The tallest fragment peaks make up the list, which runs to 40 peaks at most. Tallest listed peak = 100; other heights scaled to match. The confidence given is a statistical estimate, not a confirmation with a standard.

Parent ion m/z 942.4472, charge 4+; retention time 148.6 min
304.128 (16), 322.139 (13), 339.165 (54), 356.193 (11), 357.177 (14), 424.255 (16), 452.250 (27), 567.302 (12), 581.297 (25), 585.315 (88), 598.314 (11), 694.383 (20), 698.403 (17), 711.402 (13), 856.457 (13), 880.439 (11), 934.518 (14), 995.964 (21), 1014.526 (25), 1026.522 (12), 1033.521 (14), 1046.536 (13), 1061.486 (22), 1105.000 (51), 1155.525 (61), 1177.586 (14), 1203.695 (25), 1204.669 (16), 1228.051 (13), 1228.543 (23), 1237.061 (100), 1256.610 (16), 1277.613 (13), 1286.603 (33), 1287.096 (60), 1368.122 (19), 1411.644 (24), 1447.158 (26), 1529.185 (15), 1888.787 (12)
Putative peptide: QINLELYASYVYTSMAC(+57.02)YFDREDVHLPGFHK - 99%
Chemical formula: C172H248N42O50S2; Calculated mass: 3765.7596 Da; Mass error: +0.0 ppm; Explained intensity: 83%; Backbone bonds with an ion: 16 of 30; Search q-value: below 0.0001
Assignments: y20 2+ at 1237.061, y5 at 585.315, y19 2+ at 1155.525, y21 2+ isotope at 1287.096, b3-NH3 at 339.165, y18 2+ at 1105.000, y21 2+ at 1286.603, b4-NH3 at 452.250, y24 2+ at 1447.158, b5-NH3 at 581.297, b9-H2O at 1014.526, y23 2+ at 1411.644, y20-NH3 2+ at 1228.543, y17 2+ at 1061.486, y16 2+ at 995.964, b6-NH3 at 694.383, y22 2+ at 1368.122, y6 at 698.403, int. YAS-H2O at 304.128, int. NLE at 357.177, y8 at 934.518, b10-H2O at 1177.586, y20-H2O 2+ at 1228.051, b7-H2O at 856.457, b6 at 711.402, int. YAS at 322.139, y14 2+ at 880.439, b5 at 598.314, b3 at 356.193

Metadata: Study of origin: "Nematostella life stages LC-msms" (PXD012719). The sample was prepared from Nematostella vectensis. Proteolysis: trypsin. Measured on Q Exactive (HCD).